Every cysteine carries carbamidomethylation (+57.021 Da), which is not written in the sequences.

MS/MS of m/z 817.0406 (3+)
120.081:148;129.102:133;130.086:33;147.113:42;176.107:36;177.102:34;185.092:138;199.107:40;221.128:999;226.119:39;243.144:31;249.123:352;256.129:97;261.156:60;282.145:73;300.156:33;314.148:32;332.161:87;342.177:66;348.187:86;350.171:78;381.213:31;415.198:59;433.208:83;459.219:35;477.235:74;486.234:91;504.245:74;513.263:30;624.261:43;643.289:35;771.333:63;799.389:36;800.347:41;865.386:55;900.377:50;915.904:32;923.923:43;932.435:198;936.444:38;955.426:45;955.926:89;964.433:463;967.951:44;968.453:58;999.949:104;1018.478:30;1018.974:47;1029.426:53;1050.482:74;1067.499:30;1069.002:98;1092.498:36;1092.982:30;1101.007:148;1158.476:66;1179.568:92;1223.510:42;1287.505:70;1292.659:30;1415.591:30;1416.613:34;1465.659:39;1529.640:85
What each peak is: 120.081 F immonium, 129.102 y1-H2O, 130.086 y1-NH3, 147.113 y1, 199.107 internal PT, 221.128 a2, 243.144 y2-H2O, 249.123 b2, 261.156 y2, 282.145 internal PTT-H2O, 300.156 internal PTT, 332.161 b3-H2O, 348.187 y3, 350.171 b3, 433.208 b4-H2O, 459.219 y4-H2O, 477.235 y4, 504.245 b5-H2O, 513.263 internal PTTVN, 624.261 y5, 771.333 y6, 865.386 y14 2+, 900.377 y7, 915.904 y15 2+, 932.435 y16-CH4SO 2+, 955.426 y16-H2O 2+, 955.926 y16-NH3 2+, 964.433 y16 2+, 967.951 y17-CH4SO 2+, 968.453 y17-CH4SO 2+ 13C, 999.949 y17 2+, 1018.478 y18-CH4SO 2+, 1018.974 y18-CH4SO 2+ 13C, 1029.426 y8, 1050.482 y18 2+, 1069.002 y19-CH4SO 2+, 1092.498 y19-NH3 2+, 1101.007 y19 2+, 1158.476 y9, 1223.510 y10-CH4SO, 1287.505 y10, 1415.591 y11, 1529.640 y12
Top candidate: TFTTAPTTVNKEEEEFM[Oxidation]ESNK
Confidence: near certain, 99%
Also possible: nothing close
PTMs: oxidation on M17
Formula: C104H161N25O41S
Theoretical neutral mass: 2448.1003 Da
Mass error: -0.1 ppm
Bond coverage: 18 of 20
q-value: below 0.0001
Probable second peptide in the scan: VNQIGSVTESIQACK [z=2] - 342.177 b3, 936.444 y8, 1179.568 y11, 1292.659 y12

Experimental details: Sample species: Dicentrarchus labrax. Sample conditions: material: blood serum. The sample was digested using trypsin. Acquisition was done on Orbitrap Exploris 480.